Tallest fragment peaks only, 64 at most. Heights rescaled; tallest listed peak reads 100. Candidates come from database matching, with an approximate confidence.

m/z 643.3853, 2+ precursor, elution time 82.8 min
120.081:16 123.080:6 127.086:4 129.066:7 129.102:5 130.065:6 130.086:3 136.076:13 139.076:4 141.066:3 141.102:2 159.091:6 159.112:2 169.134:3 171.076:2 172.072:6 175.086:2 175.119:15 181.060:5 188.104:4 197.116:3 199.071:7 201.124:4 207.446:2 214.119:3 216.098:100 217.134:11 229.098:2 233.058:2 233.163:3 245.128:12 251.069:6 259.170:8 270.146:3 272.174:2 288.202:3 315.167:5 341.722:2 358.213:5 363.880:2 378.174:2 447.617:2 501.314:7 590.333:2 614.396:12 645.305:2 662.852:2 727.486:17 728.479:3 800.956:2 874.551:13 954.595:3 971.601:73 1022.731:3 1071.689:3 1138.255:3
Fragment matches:
120.081	imm(F)
175.119	y1
188.104	a2
199.071	b2-NH3
214.119	internal NV
216.098	b2
217.134	internal PF-CO
245.128	internal PF
288.202	y2
315.167	b3
358.213	internal PFI
501.314	y4
614.396	y5
727.486	y6
874.551	y7
971.601	y8
Peptide: TNVPFILNVLR
Reliability: firm, 99%
Modifications: none
Chemical formula: C60H100N16O15
Error: +0.5 ppm
Share of listed intensity explained: 68%
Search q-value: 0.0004
Taxon: Salpingoeca rosetta

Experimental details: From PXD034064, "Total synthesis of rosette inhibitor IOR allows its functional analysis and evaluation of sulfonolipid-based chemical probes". Digested with trypsin.